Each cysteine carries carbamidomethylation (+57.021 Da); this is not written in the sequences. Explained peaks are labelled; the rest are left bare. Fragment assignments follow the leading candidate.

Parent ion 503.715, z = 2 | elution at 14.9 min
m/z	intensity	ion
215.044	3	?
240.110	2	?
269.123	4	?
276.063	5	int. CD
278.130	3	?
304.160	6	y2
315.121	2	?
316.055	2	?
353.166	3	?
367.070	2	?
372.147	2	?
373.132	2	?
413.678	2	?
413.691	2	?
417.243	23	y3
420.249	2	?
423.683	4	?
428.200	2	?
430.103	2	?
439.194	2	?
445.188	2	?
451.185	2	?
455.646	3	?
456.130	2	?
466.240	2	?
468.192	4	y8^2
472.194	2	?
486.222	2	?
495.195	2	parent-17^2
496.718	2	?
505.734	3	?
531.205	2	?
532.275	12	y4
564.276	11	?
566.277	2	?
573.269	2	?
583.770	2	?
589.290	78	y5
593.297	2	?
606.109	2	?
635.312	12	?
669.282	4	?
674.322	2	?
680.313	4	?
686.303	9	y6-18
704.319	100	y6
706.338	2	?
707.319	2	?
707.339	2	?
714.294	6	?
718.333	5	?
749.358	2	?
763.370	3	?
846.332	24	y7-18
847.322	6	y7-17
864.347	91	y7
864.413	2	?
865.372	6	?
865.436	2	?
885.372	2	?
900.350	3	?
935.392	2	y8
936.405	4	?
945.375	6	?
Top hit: AACDGDLER
P(correct): 99%
Modified residues: only the fixed ones; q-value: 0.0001; Protein's organism: Caulobacter vibrioides; Precursor neutral mass: 1005.415 Da

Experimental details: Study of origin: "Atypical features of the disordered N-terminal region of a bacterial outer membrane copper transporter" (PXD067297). The analysed material came from Caulobacter vibrioides NA1000. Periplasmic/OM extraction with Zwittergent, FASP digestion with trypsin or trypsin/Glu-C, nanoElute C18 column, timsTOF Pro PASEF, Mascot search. Conditions of this sample: strain: NA1000; medium: PYE. The protein sample was treated with trypsin for digestion. Data were collected on timsTOF Pro.